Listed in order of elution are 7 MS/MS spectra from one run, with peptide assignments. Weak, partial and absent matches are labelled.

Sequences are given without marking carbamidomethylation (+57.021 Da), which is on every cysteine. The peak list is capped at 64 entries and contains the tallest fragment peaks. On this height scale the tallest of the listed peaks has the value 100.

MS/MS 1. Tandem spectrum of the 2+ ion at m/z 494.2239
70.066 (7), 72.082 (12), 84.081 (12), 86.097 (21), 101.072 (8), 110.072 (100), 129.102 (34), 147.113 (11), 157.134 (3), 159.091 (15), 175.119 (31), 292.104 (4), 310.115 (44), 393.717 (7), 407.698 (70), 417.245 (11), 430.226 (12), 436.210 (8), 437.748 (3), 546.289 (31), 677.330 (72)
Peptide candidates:
1. DGHMELER with an M+1 precursor	99%
Mods: none
Monoisotopic mass: 985.4287 Da
Cleavages seen: 6 of 7
Protein match: Pterin-4-alpha-carbinolamine dehydratase (phhB, Q88EH2)
Protein's organism: Pseudomonas putida
Stretches of unproven order: L6-E7
Peak labels: Imm-L/I 86.10, Imm-H 110.07, y1 175.12, b3-H2O 292.10, b3 310.12, y6^2 407.70, y3 417.25, y7^2 436.21, y4 546.29, y5 677.33

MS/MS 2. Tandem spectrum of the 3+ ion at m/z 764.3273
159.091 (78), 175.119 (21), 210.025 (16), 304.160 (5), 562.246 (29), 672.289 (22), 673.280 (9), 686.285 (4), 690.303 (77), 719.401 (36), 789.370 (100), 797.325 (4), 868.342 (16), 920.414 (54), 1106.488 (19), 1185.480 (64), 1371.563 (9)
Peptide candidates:
1. MGEVHDGAATTDWMVQEQ[Deamidated]ER	85%
Mods: deamidation on Q18
Monoisotopic mass: 2289.9630 Da
Cleavages seen: 8 of 19
Protein match: Elongation factor G 1 (fusA, Q88QN8)
Protein's organism: Pseudomonas putida
Stretches of unproven order: M1-A8, A9-D12, E17-Q18
Peak labels: Imm-W 159.09, y1 175.12, y2 304.16, y4 562.25, y5-H2O 672.29, y5-NH3 673.28, b13^2 686.29, y5 690.30, y6 789.37, b8 797.33, y7 920.41, y8 1106.49, b12 1185.48, b13 1371.56

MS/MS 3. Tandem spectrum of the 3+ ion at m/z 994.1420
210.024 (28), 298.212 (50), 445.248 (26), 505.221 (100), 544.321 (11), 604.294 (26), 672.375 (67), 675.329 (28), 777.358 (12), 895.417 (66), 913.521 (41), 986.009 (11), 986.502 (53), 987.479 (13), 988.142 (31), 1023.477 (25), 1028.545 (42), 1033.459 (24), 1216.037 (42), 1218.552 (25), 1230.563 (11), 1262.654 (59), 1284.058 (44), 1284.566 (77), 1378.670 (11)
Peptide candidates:
1. AGAFYSDKAGYVVNASGANLQGYAVGEDGK with an M+1 precursor	55%
Peak labels: y5 505.22, y6 604.29, y7 675.33, y9 895.42, prec-NH3^3 988.14, y10 1023.48, b12 1230.56, y14 1378.67

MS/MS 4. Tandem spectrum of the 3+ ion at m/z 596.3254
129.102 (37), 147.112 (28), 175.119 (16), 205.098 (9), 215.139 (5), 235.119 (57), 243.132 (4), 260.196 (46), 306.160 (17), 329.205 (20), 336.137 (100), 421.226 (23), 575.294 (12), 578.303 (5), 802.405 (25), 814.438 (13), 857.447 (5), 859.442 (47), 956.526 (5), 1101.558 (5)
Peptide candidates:
1. RKADTIELGNLDVWR with an M+1 precursor	90%
Mods: none
Monoisotopic mass: 1784.9533 Da
Cleavages seen: 5 of 14
Protein match: Oxidoreductase Rmd (rmd, Q88LX7)
Protein's organism: Pseudomonas putida
Stretches of unproven order: R1-I6, G9-L11, D12-W14
Peak labels: y1 175.12, y4 575.29, b7 814.44, y7 859.44, y9 1101.56

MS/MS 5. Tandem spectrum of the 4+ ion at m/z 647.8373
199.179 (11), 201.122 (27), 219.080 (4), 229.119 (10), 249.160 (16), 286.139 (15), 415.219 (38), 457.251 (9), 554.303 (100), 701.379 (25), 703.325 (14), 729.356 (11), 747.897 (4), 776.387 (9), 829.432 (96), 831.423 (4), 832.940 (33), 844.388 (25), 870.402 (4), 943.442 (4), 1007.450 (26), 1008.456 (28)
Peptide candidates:
1. LIESQGDRLNWFNAIPGAFNPAR with an M+2 precursor	60%
Peak labels: a2 199.18, y8^2 415.22, y4 457.25, y8 829.43

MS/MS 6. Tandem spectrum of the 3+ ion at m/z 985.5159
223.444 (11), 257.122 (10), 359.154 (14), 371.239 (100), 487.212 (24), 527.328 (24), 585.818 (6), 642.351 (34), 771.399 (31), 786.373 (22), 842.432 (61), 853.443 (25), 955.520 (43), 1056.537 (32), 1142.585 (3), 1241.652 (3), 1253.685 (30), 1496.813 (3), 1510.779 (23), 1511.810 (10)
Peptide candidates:
1. TEQQPVAVLGGGSFGTAVANLLAEN[Deamidated]GVPVR with an M+2 precursor	90%
Mods: deamidation on N25
Monoisotopic mass: 2951.5352 Da
Cleavages seen: 10 of 29
Protein match: Glycerol-3-phosphate dehydrogenase [NAD(P)+] (gpsA, Q88FC9)
Protein's organism: Pseudomonas putida
Stretches of unproven order: T1-Q3, P5-V8, L9-V18, A19-L21, G26-V27, P28-R30
Peak labels: int QQ 257.12, b3 359.15, y3 371.24, b4 487.21, y5 527.33, y6 642.35, y7 771.40, y8 842.43, b8 853.44, y9 955.52, y12 1253.69

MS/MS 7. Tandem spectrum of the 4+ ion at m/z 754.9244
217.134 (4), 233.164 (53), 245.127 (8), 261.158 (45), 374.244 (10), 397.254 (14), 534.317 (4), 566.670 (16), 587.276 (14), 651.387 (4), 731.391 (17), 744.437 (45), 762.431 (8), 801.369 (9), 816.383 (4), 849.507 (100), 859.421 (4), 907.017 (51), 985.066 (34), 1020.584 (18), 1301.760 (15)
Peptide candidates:
1. FILLDEPFAGVDPISVGDIKQIIHHLK with an M+2 precursor	90%
Mods: none
Monoisotopic mass: 3013.6641 Da
Cleavages seen: 11 of 26
Stretches of unproven order: F1-I2, L4-E6, P7-F8, G10-V11, P13-I14, S15-V16, G17-I23, H25-K27
Peak labels: int PF-CO 217.13, a2 233.16, int PF 245.13, b2 261.16, b3 374.24, y3 397.25, y4 534.32, y15^3 566.67, y11^2 651.39, b6 731.39, y13^2 744.44, y15^2 849.51, y16^2 907.02, y18^2 985.07, y19^2 1020.58, y11 1301.76

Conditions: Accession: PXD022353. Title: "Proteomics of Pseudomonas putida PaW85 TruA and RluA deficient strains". Sample: Pseudomonas putida KT2440. The sample: strain: PaW85 (KT2440 isogenic); material: whole cells; genotype: truA deletion; medium: M9 glucose + casamino acids; time: mid-log phase. Peptides were generated by digestion with trypsin. The measurements were made on LTQ Orbitrap XL.